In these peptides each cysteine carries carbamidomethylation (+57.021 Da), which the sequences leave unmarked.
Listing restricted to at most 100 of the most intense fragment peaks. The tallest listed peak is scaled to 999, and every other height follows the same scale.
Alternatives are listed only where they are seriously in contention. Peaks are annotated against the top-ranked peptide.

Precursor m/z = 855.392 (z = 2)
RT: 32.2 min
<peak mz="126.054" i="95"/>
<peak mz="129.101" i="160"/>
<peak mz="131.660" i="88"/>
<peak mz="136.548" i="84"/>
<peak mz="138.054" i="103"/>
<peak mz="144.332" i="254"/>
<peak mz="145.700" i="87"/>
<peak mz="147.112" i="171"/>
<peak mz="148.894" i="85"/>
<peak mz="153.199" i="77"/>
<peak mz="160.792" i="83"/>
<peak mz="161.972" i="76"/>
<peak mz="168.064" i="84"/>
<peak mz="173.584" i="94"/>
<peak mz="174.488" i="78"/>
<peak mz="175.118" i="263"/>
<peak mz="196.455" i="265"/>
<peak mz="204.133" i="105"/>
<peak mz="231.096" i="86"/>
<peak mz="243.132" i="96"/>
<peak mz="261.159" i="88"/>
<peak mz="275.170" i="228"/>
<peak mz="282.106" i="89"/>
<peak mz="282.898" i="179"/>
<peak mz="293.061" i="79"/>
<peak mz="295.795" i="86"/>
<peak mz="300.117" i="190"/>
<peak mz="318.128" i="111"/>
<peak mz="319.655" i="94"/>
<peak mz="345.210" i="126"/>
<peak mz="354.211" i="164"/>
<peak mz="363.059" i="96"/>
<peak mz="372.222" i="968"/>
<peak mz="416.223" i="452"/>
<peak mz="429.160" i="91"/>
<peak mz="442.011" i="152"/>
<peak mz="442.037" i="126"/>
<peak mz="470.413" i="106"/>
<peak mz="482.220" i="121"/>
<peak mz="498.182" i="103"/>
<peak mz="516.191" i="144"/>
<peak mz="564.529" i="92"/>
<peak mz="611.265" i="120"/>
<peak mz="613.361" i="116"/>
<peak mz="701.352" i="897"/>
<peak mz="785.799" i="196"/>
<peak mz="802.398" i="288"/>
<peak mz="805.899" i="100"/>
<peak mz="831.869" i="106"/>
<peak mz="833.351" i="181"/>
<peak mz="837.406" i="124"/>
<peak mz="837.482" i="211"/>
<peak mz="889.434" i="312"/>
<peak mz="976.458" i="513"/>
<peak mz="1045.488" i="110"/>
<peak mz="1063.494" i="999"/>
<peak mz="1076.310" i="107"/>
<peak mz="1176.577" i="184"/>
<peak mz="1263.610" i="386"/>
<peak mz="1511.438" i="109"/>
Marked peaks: 175.118 = y1 | 231.096 = internal-TE | 300.117 = b3-H2O | 318.128 = b3 | 416.223 = y4 | 429.160 = b4-H2O | 516.191 = b5-H2O | 701.352 = y7 | 802.398 = y8 | 889.434 = y9 | 976.458 = y10 | 1045.488 = y11-H2O | 1063.494 = y11 | 1176.577 = y12 | 1263.610 = y13
Peptide: ESTESLSSSTPSTPGSR (confidence 99%)
Modifications: none
Elemental formula: C67H112N20O32
Theoretical neutral mass: 1708.7752 Da
Bond coverage: 10 of 16
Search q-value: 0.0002
Protein match: Ras and Rab interactor 2-like (rinl, A0A671V304)
Order not shown by the fragments: E1-T3, P11-T13, P14-S16

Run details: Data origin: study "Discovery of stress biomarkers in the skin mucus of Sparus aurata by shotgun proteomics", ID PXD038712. The biological material was derived from Sparus aurata. Recorded for this sample: material: skin mucus; treatment: hypoxia. Digestion: trypsin. The instrument used was Q Exactive.